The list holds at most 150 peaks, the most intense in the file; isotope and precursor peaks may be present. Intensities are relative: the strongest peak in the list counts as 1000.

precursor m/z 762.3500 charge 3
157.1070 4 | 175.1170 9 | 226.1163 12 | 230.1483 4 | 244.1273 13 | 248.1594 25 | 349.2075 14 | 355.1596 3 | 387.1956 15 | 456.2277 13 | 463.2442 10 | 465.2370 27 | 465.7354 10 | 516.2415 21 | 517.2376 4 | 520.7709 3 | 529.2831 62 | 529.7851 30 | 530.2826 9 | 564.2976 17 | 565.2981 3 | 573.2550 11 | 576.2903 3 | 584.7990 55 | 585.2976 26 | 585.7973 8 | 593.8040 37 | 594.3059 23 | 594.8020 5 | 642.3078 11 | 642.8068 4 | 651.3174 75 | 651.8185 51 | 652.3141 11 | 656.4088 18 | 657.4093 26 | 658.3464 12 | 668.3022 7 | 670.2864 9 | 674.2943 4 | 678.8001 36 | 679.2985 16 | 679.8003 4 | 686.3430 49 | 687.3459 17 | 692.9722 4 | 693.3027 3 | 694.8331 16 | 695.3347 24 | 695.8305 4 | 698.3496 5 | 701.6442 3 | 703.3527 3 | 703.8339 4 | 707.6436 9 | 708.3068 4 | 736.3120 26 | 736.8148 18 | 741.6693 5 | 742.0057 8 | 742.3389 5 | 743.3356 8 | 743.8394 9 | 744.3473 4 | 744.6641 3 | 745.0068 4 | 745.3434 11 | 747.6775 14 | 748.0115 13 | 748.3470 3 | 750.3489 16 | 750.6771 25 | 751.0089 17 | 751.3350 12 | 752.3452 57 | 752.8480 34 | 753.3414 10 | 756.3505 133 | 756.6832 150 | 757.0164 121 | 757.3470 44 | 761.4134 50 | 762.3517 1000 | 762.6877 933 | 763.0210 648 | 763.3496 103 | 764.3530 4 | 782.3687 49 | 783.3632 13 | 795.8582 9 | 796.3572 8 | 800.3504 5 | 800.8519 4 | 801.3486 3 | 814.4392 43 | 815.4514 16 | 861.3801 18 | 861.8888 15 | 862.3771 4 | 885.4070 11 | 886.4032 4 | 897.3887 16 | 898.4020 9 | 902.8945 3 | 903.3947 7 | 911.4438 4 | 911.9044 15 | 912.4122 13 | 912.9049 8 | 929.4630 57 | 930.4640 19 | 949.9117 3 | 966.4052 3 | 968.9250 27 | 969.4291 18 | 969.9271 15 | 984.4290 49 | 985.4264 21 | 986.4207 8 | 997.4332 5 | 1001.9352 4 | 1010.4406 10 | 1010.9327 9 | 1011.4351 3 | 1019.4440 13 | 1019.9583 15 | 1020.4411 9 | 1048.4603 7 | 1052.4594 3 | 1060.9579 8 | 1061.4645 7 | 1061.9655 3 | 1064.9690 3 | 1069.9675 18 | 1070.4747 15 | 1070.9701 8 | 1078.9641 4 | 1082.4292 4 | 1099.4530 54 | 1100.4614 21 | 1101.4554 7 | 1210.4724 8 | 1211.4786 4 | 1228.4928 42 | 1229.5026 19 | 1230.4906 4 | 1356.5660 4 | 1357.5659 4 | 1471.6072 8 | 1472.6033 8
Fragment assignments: 248.1594 is y2 +TK, 349.2075 is y3 +T, 463.2442 is y4 +N, 564.2976 is y5 +T, 695.3347 is y6 +M, 782.3687 is y7 +S, 897.3887 is y8 +D, 984.4290 is y9 +S, 1099.4530 is y10 +D, 1228.4928 is y11 +E, 1356.5660 is y12 +K, 678.8001 is y12^2, 1471.6072 is y13 +D, 736.3120 is y13^2, 800.3504 is y14^2 +K, 885.4070 is y16^2 +GL, 1064.9690 is y19^2 +TEE, 387.1956 is b3 +RTE, 516.2415 is b4 +E, 573.2550 is b5 +G, 686.3430 is b6 +L, 814.4392 is b7 +K, 929.4630 is b8 +D, 465.2370 is b8^2, 529.2831 is b9^2 +K, 593.8040 is b10^2 +E, 651.3174 is b11^2 +D, 694.8331 is b12^2 +S, 752.3452 is b13^2 +D, 795.8582 is b14^2 +S, 861.3801 is b15^2 +M, 911.9044 is b16^2 +T, 968.9250 is b17^2 +N, 1019.4440 is b18^2 +T, 1069.9675 is b19^2 +T, 230.1483 is y2-H2O, 966.4052 is y9-H2O, 1082.4292 is y10-NH3, 1210.4724 is y11-H2O, 670.2864 is y12-NH3^2, 911.4438 is b8-H2O, 456.2277 is b8-H2O^2, 520.7709 is b9-NH3^2, 584.7990 is b10-H2O^2, 642.3078 is b11-H2O^2, 743.3356 is b13-H2O^2, 743.8394 is b13-NH3^2, 902.8945 is b16-H2O^2, 903.3947 is b16-NH3^2, 1010.4406 is b18-H2O^2, 1060.9579 is b19-H2O^2, 658.3464 is a6, 756.3505 is precursor-H2O^3, 762.3517 is precursor^3, 244.1273 is int(KD), 465.7354 is b8^2 13C, 529.7851 is b9^2 13C, 530.2826 is b9^2 13C2, 565.2981 is y5 13C, 585.2976 is b10-H2O^2 13C, 585.7973 is b10-H2O^2 13C2, 594.3059 is b10^2 13C, 594.8020 is b10^2 13C2, 642.8068 is b11-H2O^2 13C, 651.8185 is b11^2 13C, 652.3141 is b11^2 13C2, 679.2985 is y12^2 13C, 679.8003 is y12^2 13C2, 687.3459 is b6 13C, 736.8148 is y13^2 13C, 744.3473 is b13-NH3^2 13C, 752.8480 is b13^2 13C, 756.6832 is precursor-H2O^3 13C, 757.0164 is precursor-H2O^3 13C2, 757.3470 is precursor-H2O^3 13C3, 762.6877 is precursor^3 13C, 763.0210 is precursor^3 13C2, 763.3496 is precursor^3 13C3, 796.3572 is b14^2 13C, 800.8519 is y14^2 13C, 801.3486 is y14^2 13C2, 861.8888 is b15^2 13C, 912.4122 is b16^2 13C, 930.4640 is b8 13C, 969.4291 is b17^2 13C, 969.9271 is b17^2 13C2, 985.4264 is y9 13C, 1061.4645 is b19-H2O^2 13C, 1061.9655 is b19-H2O^2 13C2, 1070.4747 is b19^2 13C, 1070.9701 is b19^2 13C2, 1100.4614 is y10 13C, 1101.4554 is y10 13C2, 1211.4786 is y11-H2O 13C, 1229.5026 is y11 13C, 1357.5659 is y12 13C, 1472.6033 is y13 13C
Peptide call: RTEEGLKDKEDSDSMTNTTK
Confidence in the match: strong
Molecular formula: C90H153N27O40S | Observed mass: 2284.028 Da

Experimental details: The sample was obtained from Homo sapiens. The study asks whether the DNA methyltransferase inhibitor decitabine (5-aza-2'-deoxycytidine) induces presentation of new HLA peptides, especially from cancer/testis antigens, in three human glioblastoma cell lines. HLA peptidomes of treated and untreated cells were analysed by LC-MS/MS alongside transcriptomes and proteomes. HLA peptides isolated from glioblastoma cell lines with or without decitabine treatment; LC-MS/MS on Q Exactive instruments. Conditions of this sample: material: glioblastoma cell line cells. Fragmented using HCD.